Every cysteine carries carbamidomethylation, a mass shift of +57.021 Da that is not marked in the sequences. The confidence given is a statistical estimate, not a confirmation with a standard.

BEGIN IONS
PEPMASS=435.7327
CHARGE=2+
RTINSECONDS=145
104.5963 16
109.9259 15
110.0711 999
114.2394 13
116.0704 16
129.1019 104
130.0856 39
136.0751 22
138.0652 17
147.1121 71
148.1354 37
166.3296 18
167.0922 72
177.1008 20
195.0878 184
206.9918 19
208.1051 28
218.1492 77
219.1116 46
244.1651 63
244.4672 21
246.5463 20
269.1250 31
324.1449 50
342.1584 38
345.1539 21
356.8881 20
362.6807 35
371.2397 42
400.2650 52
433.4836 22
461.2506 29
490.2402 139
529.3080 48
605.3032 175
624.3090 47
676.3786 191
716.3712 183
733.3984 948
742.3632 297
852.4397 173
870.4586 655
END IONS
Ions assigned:
110.07 → imm H
129.10 → y1-H2O
130.09 → y1-NH3
147.11 → y1
167.09 → a2
195.09 → b2
244.17 → y2
324.14 → b3-H2O
342.16 → b3
362.68 → b6²⁺
400.27 → y3
490.24 → int. GFER
529.31 → y4
676.38 → y5
716.37 → y6-NH3
733.40 → y6
870.46 → prec
Interpretation: HGFERPK
How sure: 99%
Mods: none
Error: +0.1 ppm
Backbone bonds with an ion: 6 of 6
Measured neutral mass: 869.451 Da

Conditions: Protease: trypsin. Source instrument: Orbitrap Fusion Lumos.